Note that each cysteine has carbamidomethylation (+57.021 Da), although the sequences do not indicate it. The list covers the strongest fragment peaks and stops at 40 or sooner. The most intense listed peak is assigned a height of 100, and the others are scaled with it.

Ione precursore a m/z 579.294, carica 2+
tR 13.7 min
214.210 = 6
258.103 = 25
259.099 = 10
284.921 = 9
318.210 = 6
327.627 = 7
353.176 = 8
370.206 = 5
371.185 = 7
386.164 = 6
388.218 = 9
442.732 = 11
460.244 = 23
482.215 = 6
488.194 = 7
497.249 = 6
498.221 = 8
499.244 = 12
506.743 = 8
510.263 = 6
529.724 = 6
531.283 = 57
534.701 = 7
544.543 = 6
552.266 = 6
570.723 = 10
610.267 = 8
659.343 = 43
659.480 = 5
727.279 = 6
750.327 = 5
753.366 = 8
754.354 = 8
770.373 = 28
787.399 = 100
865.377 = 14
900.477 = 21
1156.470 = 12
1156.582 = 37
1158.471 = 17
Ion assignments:
460.244,y(4)
531.283,y(5) +A
659.343,y(6) +Q
787.399,y(7) +Q
900.477,y(8) +L
258.103,b(3) +GAE
371.185,b(4) +L
499.244,b(5) +Q
770.373,y(7)-NH3
506.743,y(9)-NH3++
353.176,b(4)-H2O
482.215,b(5)-NH3
610.267,b(6)-NH3
370.206,LQQ internal
Suggested sequence: GAELQQAGIDR [99%]
Mods: none | Elemental formula: C47H80N16O18 | Explained intensity: 60% | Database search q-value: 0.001

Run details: Protease: trypsin.